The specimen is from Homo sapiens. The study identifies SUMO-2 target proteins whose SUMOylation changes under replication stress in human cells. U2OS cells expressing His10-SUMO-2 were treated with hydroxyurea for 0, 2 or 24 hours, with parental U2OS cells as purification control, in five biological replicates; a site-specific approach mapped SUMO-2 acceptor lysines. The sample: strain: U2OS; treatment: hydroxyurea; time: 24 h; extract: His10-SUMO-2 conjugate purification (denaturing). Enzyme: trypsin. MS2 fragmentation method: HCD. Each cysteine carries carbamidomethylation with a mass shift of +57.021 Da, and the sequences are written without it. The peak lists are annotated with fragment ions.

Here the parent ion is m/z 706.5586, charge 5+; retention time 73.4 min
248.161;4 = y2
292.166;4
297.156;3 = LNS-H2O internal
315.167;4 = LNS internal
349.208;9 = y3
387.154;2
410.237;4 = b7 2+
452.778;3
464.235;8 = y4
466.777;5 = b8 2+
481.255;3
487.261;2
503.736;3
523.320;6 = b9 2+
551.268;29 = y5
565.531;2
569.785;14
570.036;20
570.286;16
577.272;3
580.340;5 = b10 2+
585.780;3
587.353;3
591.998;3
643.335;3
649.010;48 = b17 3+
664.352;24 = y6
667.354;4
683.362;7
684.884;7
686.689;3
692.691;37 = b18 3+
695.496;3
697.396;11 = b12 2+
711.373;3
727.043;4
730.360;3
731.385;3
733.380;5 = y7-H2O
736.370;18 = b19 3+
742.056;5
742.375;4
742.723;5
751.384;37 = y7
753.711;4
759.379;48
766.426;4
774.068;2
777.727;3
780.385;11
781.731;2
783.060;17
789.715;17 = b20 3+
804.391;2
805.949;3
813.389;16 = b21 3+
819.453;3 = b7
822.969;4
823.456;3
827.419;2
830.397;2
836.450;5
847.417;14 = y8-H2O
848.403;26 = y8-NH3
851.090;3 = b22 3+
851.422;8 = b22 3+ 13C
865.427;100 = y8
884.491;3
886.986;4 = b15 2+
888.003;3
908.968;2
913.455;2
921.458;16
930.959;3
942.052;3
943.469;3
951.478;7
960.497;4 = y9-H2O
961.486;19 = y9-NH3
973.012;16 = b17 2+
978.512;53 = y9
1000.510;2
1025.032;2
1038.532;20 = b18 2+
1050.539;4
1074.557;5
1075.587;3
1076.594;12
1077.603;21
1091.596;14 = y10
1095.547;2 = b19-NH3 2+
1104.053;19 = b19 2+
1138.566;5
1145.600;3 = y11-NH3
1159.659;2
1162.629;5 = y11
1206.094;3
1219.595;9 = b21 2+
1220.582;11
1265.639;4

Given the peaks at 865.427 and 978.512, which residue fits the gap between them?
Gap of 113.085 observed, consistent with residue mass 113.084 for leucine or isoleucine (L/I).

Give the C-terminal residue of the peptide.
Lysine, i.e. K.

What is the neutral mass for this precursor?
Subtract 1.00728 from the m/z and multiply the result by 5: 3527.757 Da.

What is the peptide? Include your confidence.
1) KTQRPAHILNPHHLEGDMMCALLNSISDTTK, 0.99

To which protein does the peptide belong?
E3 SUMO-protein ligase ZNF451 (ZNF451, Q9Y4E5), residues 993 to 1023.